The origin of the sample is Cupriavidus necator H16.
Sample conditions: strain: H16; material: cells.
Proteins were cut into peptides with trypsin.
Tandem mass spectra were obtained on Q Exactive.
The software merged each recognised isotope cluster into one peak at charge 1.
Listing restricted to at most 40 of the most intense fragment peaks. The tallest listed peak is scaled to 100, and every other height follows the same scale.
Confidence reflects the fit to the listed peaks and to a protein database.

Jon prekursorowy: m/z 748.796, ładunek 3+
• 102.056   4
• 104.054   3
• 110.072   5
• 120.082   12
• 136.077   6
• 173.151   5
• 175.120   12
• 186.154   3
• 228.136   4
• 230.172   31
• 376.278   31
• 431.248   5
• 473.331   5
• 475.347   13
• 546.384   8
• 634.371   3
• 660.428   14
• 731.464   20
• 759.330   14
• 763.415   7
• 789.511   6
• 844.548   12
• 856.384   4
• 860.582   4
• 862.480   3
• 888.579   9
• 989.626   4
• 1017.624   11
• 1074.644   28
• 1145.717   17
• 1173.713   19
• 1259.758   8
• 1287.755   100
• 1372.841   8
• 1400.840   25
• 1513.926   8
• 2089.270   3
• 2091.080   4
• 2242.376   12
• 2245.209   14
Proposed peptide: (tmt)-AK(tmt)MVEGVNILANAVK(tmt) [99%]
Modified residues: a TMT 6/10/11-plex tag on the N-terminus, a TMT 6/10/11-plex tag on K2 and a TMT 6/10/11-plex tag on K15
Calculated monoisotopic mass: 2243.3644 Da
Share of listed intensity explained: 77%
Species: Cupriavidus necator
Observed mass: 2243.366 Da
Stretches of unproven order: A1-M3
Fragment assignments: 102.056 Imm-E, 104.054 Imm-M, 228.136 NI internal, 230.172 intact tag, 376.278 y1+, 475.347 y2+, 546.384 y3+, 660.428 y4+, 731.464 y5+, 789.511 b3+, 844.548 y6+, 860.582 a4+, 888.579 b4+, 989.626 a5+, 1017.624 b5+, 1074.644 b6+, 1145.717 a7+, 1173.713 b7+, 1259.758 a8+, 1287.755 b8+, 1372.841 a9+, 1400.840 b9+, 1513.926 b10+